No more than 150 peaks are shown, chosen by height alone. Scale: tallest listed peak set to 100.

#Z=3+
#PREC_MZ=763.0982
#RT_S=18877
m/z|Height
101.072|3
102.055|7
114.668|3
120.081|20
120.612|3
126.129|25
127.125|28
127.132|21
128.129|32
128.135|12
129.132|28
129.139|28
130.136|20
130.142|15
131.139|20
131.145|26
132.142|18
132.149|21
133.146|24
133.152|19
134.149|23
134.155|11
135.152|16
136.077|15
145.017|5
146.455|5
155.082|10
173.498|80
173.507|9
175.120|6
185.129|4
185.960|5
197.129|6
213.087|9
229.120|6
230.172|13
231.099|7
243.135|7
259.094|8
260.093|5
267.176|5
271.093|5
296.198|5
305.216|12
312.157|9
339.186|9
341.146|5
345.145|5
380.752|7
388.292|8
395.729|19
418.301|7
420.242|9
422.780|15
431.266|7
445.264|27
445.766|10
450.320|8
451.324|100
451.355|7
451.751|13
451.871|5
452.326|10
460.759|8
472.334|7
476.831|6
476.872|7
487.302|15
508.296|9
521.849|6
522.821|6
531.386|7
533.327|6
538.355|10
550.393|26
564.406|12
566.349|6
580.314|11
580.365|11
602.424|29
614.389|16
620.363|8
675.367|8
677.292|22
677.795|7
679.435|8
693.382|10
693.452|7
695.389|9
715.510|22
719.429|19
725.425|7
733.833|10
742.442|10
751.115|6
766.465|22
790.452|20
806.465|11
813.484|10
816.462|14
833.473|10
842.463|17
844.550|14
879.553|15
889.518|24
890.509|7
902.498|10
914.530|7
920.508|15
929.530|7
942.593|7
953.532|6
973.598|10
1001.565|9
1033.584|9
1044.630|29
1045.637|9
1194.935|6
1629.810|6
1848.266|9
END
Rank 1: [TMTpro]-DLSVNSLM[Oxidation]DILSEVK[TMTpro]
Estimated confidence: firm
Modifications: a TMTpro tag on the N-terminus, oxidation on M8 and a TMTpro tag on K15; Precursor mass error: +3.9 ppm; Intensity explained: 42%; Taxon: Mus musculus; Residues the ladder does not order: M8-I10
Ions assigned: 451.324 y1 | 128.129 reporter ion | 129.139 reporter ion | 127.125 reporter ion | 129.132 reporter ion | 131.145 reporter ion | 550.393 y2 | 126.129 reporter ion | 133.146 reporter ion | 134.149 reporter ion | 766.465 y4 | 127.132 reporter ion | 132.149 reporter ion | 130.136 reporter ion | 131.139 reporter ion | 133.152 reporter ion | 719.429 b4 | 132.142 reporter ion | 135.152 reporter ion | 920.508 b6 | 130.142 reporter ion | 879.553 y5 | 128.135 reporter ion | 305.216 intact tag | 134.155 reporter ion | 833.473 b5 | 902.498 b6-H2O | 420.242 b1 | 1033.584 b7 | 620.363 b3 | 679.435 y3 | 102.055 immonium E | 533.327 b2

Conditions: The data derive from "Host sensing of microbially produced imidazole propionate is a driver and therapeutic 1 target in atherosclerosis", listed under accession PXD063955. The sample was obtained from Mus musculus. The proteins had been digested by trypsin. Measured on Orbitrap Fusion (HCD).